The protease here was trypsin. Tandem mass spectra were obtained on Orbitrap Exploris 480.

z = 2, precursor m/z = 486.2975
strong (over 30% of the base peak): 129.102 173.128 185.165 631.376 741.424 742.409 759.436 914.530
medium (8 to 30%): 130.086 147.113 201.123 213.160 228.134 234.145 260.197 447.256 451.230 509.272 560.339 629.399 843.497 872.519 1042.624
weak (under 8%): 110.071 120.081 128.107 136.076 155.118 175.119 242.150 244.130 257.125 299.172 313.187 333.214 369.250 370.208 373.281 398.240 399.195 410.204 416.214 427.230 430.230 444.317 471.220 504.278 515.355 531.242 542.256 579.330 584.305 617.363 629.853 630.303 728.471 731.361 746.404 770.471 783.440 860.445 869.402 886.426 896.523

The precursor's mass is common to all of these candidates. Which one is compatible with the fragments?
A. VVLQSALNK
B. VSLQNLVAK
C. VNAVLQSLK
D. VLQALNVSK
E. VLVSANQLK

Which one? D, VLQALNVSK. Matched b and y ions by option: 2 for A, 2 for B, 3 for C, 9 for D and 5 for E.

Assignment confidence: near certain, 99%
Fragment ions:
129.102	y1-H2O
130.086	y1-NH3
147.113	y1
185.165	a2
213.160	b2
228.134	int. LN
234.145	y2
242.150	int. LQ
299.172	int. ALN
313.187	int. LQA
333.214	y3
398.240	int. ALNV
427.230	int. QALN
430.230	y4-NH3
447.256	y4
560.339	y5
631.376	y6
741.424	y7-H2O
742.409	y7-NH3
759.436	y7
872.519	y8